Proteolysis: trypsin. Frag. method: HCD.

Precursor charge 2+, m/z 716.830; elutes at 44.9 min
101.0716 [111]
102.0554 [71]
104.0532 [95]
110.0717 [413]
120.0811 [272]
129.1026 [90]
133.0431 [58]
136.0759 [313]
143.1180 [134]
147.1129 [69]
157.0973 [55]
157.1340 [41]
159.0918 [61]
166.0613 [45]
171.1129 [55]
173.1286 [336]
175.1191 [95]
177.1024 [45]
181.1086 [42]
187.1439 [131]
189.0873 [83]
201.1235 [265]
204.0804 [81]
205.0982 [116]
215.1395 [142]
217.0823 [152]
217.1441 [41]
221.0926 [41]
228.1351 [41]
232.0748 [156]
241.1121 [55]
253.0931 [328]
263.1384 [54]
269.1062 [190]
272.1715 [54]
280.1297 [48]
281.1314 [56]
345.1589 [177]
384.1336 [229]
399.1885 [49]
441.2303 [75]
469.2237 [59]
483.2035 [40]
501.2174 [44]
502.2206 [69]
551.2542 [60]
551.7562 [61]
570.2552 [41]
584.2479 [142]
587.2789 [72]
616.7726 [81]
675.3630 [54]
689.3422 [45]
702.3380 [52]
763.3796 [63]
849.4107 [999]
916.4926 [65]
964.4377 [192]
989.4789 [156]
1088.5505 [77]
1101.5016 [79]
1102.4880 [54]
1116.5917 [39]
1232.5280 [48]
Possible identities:
#1 TVMHDPMAMRPF | likely
Measured neutral mass: 1431.645 Da
Annotated peaks: {"y2": 263.1384, "y7": 849.4107, "y8": 964.4377, "y9": 1101.5016, "y9++": 551.2542, "y10": 1232.5280, "y10++": 616.7726, "b2": 201.1235, "b4": 469.2237, "b5": 584.2479, "a2": 173.1286, "a4": 441.2303, "internal MH-CO": 241.1121, "internal HD": 253.0931, "internal MH": 269.1062, "internal MHD": 384.1336, "internal VMHD": 483.2035, "internal PMAMR": 587.2789, "M immonium": 104.0532, "H immonium": 110.0717, "F immonium": 120.0811, "y9++ isotope": 551.7562}